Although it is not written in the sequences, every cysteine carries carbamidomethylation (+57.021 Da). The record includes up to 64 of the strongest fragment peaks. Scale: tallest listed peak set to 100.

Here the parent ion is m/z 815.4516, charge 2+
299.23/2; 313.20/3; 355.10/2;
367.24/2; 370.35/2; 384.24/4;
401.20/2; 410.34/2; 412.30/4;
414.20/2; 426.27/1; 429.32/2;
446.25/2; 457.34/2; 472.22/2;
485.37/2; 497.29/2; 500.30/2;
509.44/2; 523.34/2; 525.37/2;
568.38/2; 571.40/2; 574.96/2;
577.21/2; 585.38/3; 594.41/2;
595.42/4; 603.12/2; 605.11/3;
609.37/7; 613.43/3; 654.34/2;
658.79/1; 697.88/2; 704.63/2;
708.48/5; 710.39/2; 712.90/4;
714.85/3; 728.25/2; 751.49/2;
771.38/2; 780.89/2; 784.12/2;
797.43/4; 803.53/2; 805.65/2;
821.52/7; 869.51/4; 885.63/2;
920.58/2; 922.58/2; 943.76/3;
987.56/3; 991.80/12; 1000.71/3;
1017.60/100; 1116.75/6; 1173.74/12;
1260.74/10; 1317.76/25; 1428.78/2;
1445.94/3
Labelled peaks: 609.37 y5; 708.48 y6; 821.52 y7; 920.58 y8; 1017.60 y9; 1116.75 y10; 1173.74 y11; 1260.74 y12; 1317.76 y13; 1445.94 y14; 313.20 b3; 613.43 b7; 922.58 b10; 1000.71 y9-NH3; 1428.78 y14-NH3; 497.29 b6-NH3; 595.42 b7-H2O; 585.38 a7
Assignment: LAQGSGVPVLVYSSPR [99%]
Mods: none
Elemental formula: C73H120N20O22
Calculated mass: 1628.8886 Da
Error: +0.0 ppm
Intensity explained: 65%
Bond coverage: 10 of 15

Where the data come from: Digestion protease: trypsin. The instrument in this experiment was Orbitrap Fusion Lumos. Fragments were measured at unit resolution, so match them within 0.5 m/z.